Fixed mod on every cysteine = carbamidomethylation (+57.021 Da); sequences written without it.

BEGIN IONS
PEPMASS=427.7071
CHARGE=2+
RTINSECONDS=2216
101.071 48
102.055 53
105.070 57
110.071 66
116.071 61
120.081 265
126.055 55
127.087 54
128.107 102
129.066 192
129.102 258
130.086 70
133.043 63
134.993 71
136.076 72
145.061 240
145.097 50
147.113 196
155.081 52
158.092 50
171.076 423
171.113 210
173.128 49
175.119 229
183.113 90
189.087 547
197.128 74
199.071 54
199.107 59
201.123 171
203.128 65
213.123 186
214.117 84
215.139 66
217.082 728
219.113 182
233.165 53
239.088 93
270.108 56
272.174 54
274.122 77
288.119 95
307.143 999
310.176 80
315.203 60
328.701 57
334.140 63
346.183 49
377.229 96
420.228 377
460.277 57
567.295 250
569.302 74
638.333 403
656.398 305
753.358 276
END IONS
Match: TDAFICK
Match confidence: near certain
Chemical formula: C37H59N9O12S | Theoretical neutral mass: 853.4004 Da | Matched intensity: 56% | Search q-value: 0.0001 | Species: Mus musculus | Measured neutral mass: 853.400 Da
Peak assignments: immonium F at 120.081, y1-H2O at 129.102, y1-NH3 at 130.086, immonium C(cam) at 133.043, y1 at 147.113, a2 at 189.087, b2-H2O at 199.071, b2 at 217.082, int(AF) at 219.113, b3-H2O at 270.108, int(IC) at 274.122, b3 at 288.119, y2 at 307.143, int(DAF) at 334.140, y3 at 420.228, y4 at 567.295, y5 at 638.333, y6 at 753.358

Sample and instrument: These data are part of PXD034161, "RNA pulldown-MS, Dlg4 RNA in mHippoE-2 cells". The origin of the sample is Mus musculus. Sample details: strain: mHippoE-2; material: hippocampal cell line lysate; extract: RNA pulldown, streptavidin-agarose, biotin elution. Protease: trypsin. Recorded on Q Exactive HF.